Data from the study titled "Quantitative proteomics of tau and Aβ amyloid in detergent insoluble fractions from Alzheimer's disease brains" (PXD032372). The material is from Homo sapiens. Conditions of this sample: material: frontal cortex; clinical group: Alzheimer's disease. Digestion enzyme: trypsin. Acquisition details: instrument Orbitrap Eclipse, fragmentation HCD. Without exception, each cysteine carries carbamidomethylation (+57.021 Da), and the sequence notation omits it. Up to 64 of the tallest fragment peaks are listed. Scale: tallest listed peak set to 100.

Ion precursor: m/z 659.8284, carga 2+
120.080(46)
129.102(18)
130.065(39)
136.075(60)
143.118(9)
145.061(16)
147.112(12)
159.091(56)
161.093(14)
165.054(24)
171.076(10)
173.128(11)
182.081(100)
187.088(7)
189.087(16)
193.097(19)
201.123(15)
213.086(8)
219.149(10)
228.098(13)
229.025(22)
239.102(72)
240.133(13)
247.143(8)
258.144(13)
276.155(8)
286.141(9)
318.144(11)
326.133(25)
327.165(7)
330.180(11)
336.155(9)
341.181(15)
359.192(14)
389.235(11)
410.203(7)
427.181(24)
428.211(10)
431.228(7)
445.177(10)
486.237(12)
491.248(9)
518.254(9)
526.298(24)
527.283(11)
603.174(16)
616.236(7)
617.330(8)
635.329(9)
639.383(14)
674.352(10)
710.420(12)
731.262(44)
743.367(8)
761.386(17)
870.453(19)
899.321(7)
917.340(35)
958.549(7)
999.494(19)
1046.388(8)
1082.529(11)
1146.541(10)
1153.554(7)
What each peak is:
  182.08 y1 +Y
  239.10 y2 +G
  326.13 y3 +S
  427.18 y4 +T
  201.12 b2 +LS
  330.18 b3-H2O
  431.23 b4-H2O
  518.25 b5-H2O
  617.33 b6-H2O
  674.35 b7-H2O
  761.39 b8-H2O
  173.13 a2
  240.13 internal GSI-H2O
  258.14 internal GSI
  318.14 internal SFT-H2O
  336.16 internal SFT
  359.19 internal GSIT
  120.08 F immonium
  136.08 Y immonium
Possible sequences:
1) LSFTSVGSITSGY (99%)
Elemental formula: C59H91N13O21 | Theoretical neutral mass: 1317.6452 Da | Precursor error: -2.3 ppm | Share of listed intensity explained: 41% | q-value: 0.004 | Source protein: Neurofilament light polypeptide (NEFL, P07196) | Observed mass: 1317.642 Da | Residues whose order the peaks leave open: L1-S2, F3-I9